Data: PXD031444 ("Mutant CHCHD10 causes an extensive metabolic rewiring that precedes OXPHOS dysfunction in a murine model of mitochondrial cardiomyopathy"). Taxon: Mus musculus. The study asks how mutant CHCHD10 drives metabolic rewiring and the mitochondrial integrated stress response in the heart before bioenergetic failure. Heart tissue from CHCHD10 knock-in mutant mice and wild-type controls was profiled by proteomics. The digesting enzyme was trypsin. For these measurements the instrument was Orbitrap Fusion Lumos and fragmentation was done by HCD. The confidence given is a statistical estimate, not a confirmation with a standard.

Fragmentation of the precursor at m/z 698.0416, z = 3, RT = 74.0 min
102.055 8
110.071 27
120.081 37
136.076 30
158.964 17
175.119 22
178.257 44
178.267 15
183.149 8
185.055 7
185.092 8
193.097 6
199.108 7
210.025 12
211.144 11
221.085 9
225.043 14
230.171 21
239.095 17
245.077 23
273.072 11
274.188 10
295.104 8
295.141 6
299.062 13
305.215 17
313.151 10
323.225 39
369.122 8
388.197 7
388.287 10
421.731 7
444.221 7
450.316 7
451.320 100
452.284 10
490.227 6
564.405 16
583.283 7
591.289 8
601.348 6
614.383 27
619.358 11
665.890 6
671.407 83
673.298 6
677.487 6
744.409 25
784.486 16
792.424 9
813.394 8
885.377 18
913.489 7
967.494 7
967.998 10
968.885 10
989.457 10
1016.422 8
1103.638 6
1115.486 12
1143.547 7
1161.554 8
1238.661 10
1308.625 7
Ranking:
#1 DDPSQPVHLTAFLGYK(tmtpro)	85%
#2 anything else	15%
Modified residues: a TMTpro tag on K16
Theoretical neutral mass: 2091.0961 Da
Intensity explained: 41%
Backbone bonds with an ion: 6 of 15
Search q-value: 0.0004
Source protein: Large ribosomal subunit protein uL3-like (Rpl3l, E9PWZ3)
Protein's organism: Mus musculus
Marked peaks:
m/z 110.07: imm. H
m/z 120.08: imm. F
m/z 136.08: imm. Y
m/z 295.14: int. PSQ-H2O
m/z 305.22: whole tag
m/z 313.15: int. PSQ
m/z 451.32: y1
m/z 614.38: y2
m/z 619.36: int. PVHLTA
m/z 671.41: y3
m/z 784.49: y4
m/z 989.46: b9
m/z 1103.64: y7
m/z 1143.55: b11-H2O
m/z 1161.55: b11
m/z 1308.63: b12